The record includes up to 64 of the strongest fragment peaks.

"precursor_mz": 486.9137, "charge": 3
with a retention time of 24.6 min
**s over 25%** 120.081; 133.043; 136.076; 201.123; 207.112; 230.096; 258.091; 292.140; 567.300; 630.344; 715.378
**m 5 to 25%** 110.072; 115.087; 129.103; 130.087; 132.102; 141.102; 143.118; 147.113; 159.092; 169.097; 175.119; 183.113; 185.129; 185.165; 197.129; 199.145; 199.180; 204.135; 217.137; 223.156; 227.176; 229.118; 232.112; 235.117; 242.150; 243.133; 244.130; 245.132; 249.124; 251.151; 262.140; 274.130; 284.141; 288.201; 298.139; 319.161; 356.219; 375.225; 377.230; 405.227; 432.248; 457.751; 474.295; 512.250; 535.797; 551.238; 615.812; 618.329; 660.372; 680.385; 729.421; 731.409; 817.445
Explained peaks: 175.119 y1, 567.300 y5, 680.385 y6, 817.445 y7, 457.751 y8 2+, 535.797 y10 2+, 615.812 y11 2+, 229.118 b2, 201.123 a2, 292.140 internal GPH, 405.227 internal GPHI, 110.072 H immonium, 133.043 C(cam) immonium
Peptide: DLC(+57.02)VGPHIPHTGR (99%)
PTMs: carbamidomethylation on C3
Calculated monoisotopic mass: 1457.7198 Da
Protein: Threonine--tRNA ligase, cytoplasmic (THS1, P04801)
Cleavage: one end was not made by the enzyme
Order taken from the database: D1-L2, V4-G5, P9-G12

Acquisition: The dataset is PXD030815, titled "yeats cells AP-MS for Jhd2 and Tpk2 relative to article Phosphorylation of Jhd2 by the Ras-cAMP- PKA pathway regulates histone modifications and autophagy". Source organism: Saccharomyces cerevisiae. Recorded for this sample: material: affinity-purified protein complexes from cell lysate; medium: YPD rich medium; time: grown to OD600 1.0; extract: anti-FLAG or IgG bead affinity purification, on-bead trypsin digest. Digestion of the proteins employed trypsin. Which instrument and fragmentation? Q Exactive HF and HCD.